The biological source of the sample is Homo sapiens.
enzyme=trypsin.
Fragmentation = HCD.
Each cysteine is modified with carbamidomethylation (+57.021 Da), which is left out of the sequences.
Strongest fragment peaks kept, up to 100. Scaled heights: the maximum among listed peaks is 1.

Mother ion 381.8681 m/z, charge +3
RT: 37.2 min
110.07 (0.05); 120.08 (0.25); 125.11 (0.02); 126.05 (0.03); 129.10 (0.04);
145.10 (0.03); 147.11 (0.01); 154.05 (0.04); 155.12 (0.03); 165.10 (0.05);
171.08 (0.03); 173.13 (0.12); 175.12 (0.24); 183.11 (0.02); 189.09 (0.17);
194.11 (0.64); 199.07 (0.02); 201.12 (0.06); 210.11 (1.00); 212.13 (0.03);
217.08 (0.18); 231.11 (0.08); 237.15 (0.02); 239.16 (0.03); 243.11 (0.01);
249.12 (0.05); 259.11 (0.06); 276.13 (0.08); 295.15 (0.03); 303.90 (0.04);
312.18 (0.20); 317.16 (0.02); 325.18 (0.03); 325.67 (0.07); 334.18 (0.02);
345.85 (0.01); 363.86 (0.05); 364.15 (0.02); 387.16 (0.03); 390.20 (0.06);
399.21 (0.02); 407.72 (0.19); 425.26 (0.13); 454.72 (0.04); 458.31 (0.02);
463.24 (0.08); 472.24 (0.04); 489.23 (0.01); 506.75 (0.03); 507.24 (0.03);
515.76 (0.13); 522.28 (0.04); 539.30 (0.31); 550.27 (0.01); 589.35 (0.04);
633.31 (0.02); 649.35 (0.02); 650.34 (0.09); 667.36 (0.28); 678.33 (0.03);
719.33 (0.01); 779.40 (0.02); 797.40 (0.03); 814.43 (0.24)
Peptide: LSEFQNLHR
Certainty: very strong
PTMs: none; Chemical formula: C50H78N16O15; Theoretical neutral mass: 1142.5833 Da; Share of listed intensity explained: 55%; Precursor neutral mass: 1142.582 Da; Order not shown by the fragments: none
Annotated peaks: {"immonium H": 110.07, "immonium F": 120.08, "a2": 173.13, "y1": 175.12, "b2-H2O": 183.11, "internal SE-CO": 189.09, "internal SE-H2O": 199.07, "b2": 201.12, "internal SE": 217.08, "internal QN": 243.11, "internal FQ": 276.13, "y2-NH3": 295.15, "y2": 312.18, "y5-NH3 2+": 325.67, "y5 2+": 334.18, "internal SEF": 364.15, "y6-NH3 2+": 399.21, "y6 2+": 407.72, "y3": 425.26, "y7-H2O 2+": 463.24, "y7 2+": 472.24, "y8-H2O 2+": 506.75, "y8-NH3 2+": 507.24, "y8 2+": 515.76, "y4-NH3": 522.28, "y4": 539.30, "y5-NH3": 650.34, "y5": 667.36, "b6": 719.33, "y6-NH3": 797.40, "y6": 814.43}